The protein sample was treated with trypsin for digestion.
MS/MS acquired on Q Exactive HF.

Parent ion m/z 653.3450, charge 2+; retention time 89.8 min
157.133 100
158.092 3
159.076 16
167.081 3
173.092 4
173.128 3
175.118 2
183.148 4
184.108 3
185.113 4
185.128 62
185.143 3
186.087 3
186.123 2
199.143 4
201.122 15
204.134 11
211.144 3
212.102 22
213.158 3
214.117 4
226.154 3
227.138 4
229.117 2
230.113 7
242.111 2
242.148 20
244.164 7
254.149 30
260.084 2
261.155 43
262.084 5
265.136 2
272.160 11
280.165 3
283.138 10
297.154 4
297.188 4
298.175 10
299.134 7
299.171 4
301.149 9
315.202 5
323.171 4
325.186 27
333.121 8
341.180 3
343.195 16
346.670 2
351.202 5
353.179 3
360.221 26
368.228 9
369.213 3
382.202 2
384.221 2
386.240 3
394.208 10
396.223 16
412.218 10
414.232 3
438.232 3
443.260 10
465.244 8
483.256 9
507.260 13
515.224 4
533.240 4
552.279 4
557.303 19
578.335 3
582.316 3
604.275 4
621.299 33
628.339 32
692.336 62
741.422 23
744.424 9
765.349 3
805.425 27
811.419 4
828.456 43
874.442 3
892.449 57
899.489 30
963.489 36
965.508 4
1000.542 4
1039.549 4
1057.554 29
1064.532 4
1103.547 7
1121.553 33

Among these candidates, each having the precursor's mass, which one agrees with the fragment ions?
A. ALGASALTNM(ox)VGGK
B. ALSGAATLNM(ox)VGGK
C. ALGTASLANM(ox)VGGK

C. Matched b and y fragment ions: 9 for A, 8 for B and 16 for C.

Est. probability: 0.99
Peak identities: {"157.133": "a2+", "158.092": "internal AN-CO", "159.076": "internal GT", "173.092": "internal TA", "173.128": "internal SL-CO", "185.128": "b2+", "186.087": "internal AN", "186.123": "y2-H2O+", "201.122": "internal SL", "204.134": "y2+", "212.102": "internal GTA-H2O", "214.117": "internal VGG", "230.113": "internal GTA", "242.148": "b3+", "254.149": "internal LGT-H2O", "261.155": "y3+", "262.084": "internal NM(ox)", "272.160": "internal LGT", "299.171": "internal LAN", "315.202": "a4+", "325.186": "b4-H2O+", "333.121": "internal ANM(ox)", "343.195": "b4+", "346.670": "y7++", "360.221": "y4+", "386.240": "a5+", "396.223": "b5-H2O+", "414.232": "b5+", "443.260": "y5-CH4SO+", "483.256": "b6-H2O+", "507.260": "y5+", "552.279": "y12-H2O++", "557.303": "y6-CH4SO+", "604.275": "y6-NH3+", "621.299": "y6+", "628.339": "y7-CH4SO+", "692.336": "y7+", "741.422": "y8-CH4SO+", "805.425": "y8+", "828.456": "y9-CH4SO+", "874.442": "y9-H2O+", "892.449": "y9+", "899.489": "y10-CH4SO+", "963.489": "y10+", "1000.542": "y11-CH4SO+", "1057.554": "y12-CH4SO+", "1064.532": "y11+", "1103.547": "y12-H2O+", "1121.553": "y12+"}